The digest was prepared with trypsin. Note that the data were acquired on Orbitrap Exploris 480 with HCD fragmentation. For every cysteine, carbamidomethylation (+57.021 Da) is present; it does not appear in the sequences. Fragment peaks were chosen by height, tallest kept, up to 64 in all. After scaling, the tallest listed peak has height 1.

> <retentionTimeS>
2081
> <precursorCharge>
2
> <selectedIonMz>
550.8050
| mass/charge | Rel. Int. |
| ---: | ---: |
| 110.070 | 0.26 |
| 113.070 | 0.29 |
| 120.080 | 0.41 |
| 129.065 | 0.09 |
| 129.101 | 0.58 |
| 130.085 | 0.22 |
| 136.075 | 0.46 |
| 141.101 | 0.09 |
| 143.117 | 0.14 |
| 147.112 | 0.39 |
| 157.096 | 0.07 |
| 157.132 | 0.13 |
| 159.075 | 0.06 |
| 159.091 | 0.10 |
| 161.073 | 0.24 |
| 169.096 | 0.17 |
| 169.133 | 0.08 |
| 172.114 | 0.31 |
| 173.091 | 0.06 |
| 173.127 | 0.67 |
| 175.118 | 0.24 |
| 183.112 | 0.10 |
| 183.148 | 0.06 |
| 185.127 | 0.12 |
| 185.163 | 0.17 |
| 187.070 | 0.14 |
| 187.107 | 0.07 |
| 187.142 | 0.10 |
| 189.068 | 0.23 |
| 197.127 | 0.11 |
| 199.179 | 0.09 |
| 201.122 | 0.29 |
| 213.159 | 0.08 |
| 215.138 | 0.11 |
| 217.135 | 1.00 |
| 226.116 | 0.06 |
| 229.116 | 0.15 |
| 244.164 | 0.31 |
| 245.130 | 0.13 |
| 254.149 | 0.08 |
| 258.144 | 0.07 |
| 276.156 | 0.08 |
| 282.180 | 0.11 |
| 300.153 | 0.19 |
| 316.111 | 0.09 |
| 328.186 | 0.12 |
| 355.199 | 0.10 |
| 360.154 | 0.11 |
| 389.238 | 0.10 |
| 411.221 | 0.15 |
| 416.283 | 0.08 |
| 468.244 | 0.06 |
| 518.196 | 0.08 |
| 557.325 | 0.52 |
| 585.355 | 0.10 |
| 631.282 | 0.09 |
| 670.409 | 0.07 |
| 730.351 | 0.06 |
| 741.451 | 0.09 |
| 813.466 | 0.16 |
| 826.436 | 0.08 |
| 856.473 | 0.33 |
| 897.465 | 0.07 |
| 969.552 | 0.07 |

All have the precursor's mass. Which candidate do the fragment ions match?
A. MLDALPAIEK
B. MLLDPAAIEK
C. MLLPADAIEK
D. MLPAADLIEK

The peptide is MLDALPAIEK (A).

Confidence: secure, 99%
Marked peaks: 147.11 = y1 | 276.16 = y2 | 389.24 = y3 | 557.33 = y5 | 670.41 = y6 | 741.45 = y7 | 856.47 = y8 | 969.55 = y9 | 245.13 = b2 | 360.15 = b3 | 129.10 = y1-H2O | 130.09 = y1-NH3 | 258.14 = y2-H2O | 217.14 = a2 | 282.18 = internal-ALP | 300.15 = internal-LDA | 411.22 = internal-PAIE